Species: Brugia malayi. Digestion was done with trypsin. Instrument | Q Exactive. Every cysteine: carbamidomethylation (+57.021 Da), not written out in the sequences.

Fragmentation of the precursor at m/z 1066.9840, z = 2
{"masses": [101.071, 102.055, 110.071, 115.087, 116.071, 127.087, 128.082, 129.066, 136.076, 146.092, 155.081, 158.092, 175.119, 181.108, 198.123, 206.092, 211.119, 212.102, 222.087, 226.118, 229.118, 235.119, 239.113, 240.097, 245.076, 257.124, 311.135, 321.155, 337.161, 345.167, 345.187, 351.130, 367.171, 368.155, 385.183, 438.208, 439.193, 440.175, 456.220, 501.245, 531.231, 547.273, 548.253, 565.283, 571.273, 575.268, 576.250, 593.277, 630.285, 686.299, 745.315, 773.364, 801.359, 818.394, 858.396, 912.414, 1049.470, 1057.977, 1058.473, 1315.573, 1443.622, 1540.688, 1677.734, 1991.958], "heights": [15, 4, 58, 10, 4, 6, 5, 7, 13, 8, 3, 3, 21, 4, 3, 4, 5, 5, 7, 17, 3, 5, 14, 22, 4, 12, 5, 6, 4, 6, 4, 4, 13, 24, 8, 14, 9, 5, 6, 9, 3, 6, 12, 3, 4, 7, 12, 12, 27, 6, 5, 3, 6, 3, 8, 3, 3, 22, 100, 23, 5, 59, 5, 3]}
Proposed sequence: QQQAHPQPSGSELDEYYR
Chance of being right: 99%
Not ruled out: none close
Chemical formula: C91H133N27O33
Calculated mass: 2131.9559 Da
Error: -1.2 ppm
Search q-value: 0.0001
Organism: Brugia malayi
Stretches of unproven order: P8-E12
What each peak is: 101.071 = a1+ | 102.055 = E immonium | 110.071 = H immonium | 136.076 = Y immonium | 158.092 = y1-NH3+ | 175.119 = y1+ | 198.123 = int PQ-CO | 226.118 = int PQ | 229.118 = int LD | 235.119 = int HP | 239.113 = b2-H2O+ | 240.097 = b2-NH3+ | 245.076 = int DE | 257.124 = b2+ | 321.155 = y2-NH3+ | 337.161 = int QAH | 367.171 = b3-H2O+ | 368.155 = b3-NH3+ | 385.183 = b3+ | 438.208 = b4-H2O+ | 439.193 = b4-NH3+ | 456.220 = b4+ | 501.245 = y3+ | 565.283 = a5+ | 571.273 = int PSGSEL | 575.268 = b5-H2O+ | 576.250 = b5-NH3+ | 593.277 = b5+ | 630.285 = y4+ | 745.315 = y5+ | 801.359 = b7-NH3+ | 818.394 = b7+ | 858.396 = y6+ | 1057.977 = parent-H2O++ | 1058.473 = parent-NH3++ | 1315.573 = y11+ | 1443.622 = y12+ | 1540.688 = y13+ | 1677.734 = y14+